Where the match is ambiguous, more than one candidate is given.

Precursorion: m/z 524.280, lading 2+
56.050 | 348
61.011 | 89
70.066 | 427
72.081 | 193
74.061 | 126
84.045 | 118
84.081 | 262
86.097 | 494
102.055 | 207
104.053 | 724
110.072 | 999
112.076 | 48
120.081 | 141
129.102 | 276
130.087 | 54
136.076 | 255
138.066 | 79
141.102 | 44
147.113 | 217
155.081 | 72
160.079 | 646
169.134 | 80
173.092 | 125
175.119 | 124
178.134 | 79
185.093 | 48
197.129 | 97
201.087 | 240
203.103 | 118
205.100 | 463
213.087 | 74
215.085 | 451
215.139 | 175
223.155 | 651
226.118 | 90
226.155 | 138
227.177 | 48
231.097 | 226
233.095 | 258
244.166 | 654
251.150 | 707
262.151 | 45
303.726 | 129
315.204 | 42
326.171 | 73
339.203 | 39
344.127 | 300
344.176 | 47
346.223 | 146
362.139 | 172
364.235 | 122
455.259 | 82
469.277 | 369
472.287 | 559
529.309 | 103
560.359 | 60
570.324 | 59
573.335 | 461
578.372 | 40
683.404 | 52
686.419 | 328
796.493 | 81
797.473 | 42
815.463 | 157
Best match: MTEITPISR - confident, 99%
Mods: none
Formula: C44H78N12O15S
Share of listed intensity explained: 39%
Bond coverage: 6 of 8
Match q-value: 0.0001
What each peak is:
Imm-M 104.053
y4 472.287
Imm-L/I 86.097
a2 205.100
y5 573.335
b2-H2O 215.085
Imm-P 70.066
y6 686.419
b3-H2O 344.127
b2 233.095
Imm-E 102.055
b3 362.139
y7 815.463
Imm-T 74.061
y1 175.119
Imm-E-H2O 84.045
y4-NH3 455.259
y2 262.151

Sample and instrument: Biological source: Fructobacillus tropaeoli. The sample: strain: CRL 2034; material: cell-free extract; medium: MRSf; time: 24 h growth; extract: size-exclusion chromatography selenium peak fraction, trypsin digest. Peptides were generated by digestion with trypsin. Instrument: Q Exactive HF; fragmentation: HCD.